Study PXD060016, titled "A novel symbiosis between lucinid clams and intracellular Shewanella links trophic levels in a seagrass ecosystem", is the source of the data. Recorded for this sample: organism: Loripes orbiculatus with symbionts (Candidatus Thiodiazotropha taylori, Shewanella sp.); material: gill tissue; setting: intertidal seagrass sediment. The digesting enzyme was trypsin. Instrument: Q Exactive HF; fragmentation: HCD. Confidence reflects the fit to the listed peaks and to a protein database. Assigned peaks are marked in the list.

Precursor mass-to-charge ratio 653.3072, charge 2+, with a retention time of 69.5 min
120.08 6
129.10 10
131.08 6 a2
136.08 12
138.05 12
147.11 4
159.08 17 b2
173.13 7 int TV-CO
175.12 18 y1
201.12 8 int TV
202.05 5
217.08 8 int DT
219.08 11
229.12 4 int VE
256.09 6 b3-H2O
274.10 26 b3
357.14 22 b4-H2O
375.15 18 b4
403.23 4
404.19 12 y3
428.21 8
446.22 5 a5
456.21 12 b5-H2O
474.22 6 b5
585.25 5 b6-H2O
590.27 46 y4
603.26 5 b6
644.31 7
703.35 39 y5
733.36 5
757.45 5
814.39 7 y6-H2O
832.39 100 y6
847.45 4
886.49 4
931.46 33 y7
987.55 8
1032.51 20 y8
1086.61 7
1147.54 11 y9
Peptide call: TGDTVEIWNDR
Confidence: near certain
Modified residues: none
Molecular formula: C55H84N16O21
Share of listed intensity explained: 80%
From protein: Molybdopterin-dependent oxidoreductase (JAZ07_09075, A0A9E4P588)
Residues: 756-766